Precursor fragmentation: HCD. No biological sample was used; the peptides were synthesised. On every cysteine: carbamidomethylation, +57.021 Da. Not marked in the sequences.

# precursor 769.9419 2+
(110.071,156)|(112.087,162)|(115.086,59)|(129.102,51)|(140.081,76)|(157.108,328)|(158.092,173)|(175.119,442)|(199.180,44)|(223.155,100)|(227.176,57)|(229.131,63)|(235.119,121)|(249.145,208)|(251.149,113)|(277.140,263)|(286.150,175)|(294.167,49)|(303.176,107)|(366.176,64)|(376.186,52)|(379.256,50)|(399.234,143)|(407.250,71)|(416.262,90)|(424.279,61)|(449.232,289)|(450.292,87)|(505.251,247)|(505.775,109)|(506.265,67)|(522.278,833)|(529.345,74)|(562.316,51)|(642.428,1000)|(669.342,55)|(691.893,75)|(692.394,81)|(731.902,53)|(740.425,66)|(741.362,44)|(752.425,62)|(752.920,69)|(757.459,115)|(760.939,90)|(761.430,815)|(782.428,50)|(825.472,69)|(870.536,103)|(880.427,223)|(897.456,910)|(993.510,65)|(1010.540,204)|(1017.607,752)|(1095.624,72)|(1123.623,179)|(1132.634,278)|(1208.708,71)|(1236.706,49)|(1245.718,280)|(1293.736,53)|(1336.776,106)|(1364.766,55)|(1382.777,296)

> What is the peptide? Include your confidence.
RHLDFLDILLGAR (prob. 99%)

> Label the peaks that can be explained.
110.071  immonium H
112.087  immonium R-NH3
157.108  y(1)-H2O
158.092  y(1)-NH3
175.119  y(1)
199.180  internal-IL-CO
223.155  internal-HL-CO
227.176  internal-IL
229.131  y(2)-NH3
251.149  internal-HL
277.140  b(2)-NH3
286.150  y(3)-NH3
294.167  b(2)
303.176  y(3)
366.176  internal-HLD
376.186  internal-LDF
379.256  a(3)
399.234  y(4)-NH3
407.250  b(3)
416.262  y(4)
449.232  b(7)++
505.251  b(4)-NH3
505.775  b(8)++
522.278  b(4)
529.345  y(5)
562.316  b(9)++
642.428  y(6)
669.342  b(5)
691.893  y(12)++
692.394  y(12)++ isotope
740.425  y(7)-NH3
757.459  y(7)
760.939  prec-H2O++
761.430  prec-NH3++
782.428  b(6)
870.536  y(8)
880.427  b(7)-NH3
897.456  b(7)
993.510  b(8)-NH3
1010.540  b(8)
1017.607  y(9)
1095.624  a(9)
1123.623  b(9)
1132.634  y(10)
1208.708  a(10)
1236.706  b(10)
1245.718  y(11)
1293.736  b(11)
1336.776  a(12)
1364.766  b(12)
1382.777  y(12)

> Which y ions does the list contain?
y1, y3, y4, y5, y6, y7, y8, y9, y10, y11 and y12.